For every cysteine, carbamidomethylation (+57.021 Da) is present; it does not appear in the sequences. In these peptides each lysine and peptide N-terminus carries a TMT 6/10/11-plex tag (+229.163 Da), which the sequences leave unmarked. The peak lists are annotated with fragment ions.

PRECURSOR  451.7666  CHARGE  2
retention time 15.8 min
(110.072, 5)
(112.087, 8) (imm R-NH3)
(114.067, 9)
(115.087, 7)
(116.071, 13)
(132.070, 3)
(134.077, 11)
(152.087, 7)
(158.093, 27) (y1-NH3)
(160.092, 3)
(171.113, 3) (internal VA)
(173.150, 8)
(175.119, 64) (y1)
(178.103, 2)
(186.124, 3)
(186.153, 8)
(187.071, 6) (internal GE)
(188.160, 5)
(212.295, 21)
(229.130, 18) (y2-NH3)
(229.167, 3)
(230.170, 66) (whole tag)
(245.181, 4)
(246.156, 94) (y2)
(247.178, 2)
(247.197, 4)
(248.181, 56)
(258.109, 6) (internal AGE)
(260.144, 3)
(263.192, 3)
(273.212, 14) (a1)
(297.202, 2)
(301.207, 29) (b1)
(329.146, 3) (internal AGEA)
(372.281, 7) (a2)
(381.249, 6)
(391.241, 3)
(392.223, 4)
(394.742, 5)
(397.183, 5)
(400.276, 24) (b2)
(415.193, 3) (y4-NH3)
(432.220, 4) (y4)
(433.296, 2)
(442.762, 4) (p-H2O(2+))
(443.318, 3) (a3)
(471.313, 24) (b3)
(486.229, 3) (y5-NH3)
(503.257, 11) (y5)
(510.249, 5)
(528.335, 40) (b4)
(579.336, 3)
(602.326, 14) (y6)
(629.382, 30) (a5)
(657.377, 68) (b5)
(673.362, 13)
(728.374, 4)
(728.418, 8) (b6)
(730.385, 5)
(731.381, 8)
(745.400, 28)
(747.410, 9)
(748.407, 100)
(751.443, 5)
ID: AVAGEAR
ID confidence: 0.99
Close rivals: none found
Molecular formula: C35[13C]4H68N11[15N]O12; Precursor mass error: +0.3 ppm; Intensity explained: 60%; Cleavages seen: 6 of 6; Precursor neutral mass: 901.519 Da; Order not fixed by the main ion series: none

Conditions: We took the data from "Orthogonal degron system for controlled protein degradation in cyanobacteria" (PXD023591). Source organism: Synechococcus elongatus PCC 7942 = FACHB-805. Sample details: strain: PCC 7942; method: TMT labelling, nanoLC-MS/MS Q Exactive HF-X, HCD DDA; mixed conditions: uninduced, 2 h induced, 4 h induced degron system (3 replicates each). The protease used was trypsin.